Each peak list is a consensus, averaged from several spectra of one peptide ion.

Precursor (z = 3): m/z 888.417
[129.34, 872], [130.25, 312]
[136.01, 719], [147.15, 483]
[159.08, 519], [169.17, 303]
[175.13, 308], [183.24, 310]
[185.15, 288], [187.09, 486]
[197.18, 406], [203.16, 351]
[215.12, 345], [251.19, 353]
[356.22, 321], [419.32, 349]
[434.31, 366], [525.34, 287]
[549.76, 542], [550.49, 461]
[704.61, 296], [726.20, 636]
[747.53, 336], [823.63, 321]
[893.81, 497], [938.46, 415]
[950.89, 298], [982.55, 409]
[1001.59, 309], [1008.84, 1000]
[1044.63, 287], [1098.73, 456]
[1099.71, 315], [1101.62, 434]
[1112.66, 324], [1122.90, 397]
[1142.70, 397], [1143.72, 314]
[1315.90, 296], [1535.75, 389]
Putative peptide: STMVAAMAN(deam)HLGYDVYDFELTSVK (highly likely)
Mods: deamidation on N9; Chemical formula: C118H179N27O39S2; Theoretical neutral mass: 2662.2295 Da; Matched intensity: 30%; Order not shown by the fragments: S1-V4, A5-A8, H10-L11, G12-Y13, D14-V15, F18-L20, T21-V23
Fragment annotation: 136.01 -> Imm-Y; 147.15 -> y1; 419.32 -> b4; 434.31 -> y4; 823.63 -> y7; 893.81 -> y15++; 938.46 -> y8; 950.89 -> y16++; 1101.62 -> y9; 1122.90 -> y20++; 1315.90 -> y11; 1535.75 -> y13

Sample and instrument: Taxon: Zea mays. Fragmentation used: HCD. Fragment masses are of low resolution, good to about 0.5 m/z.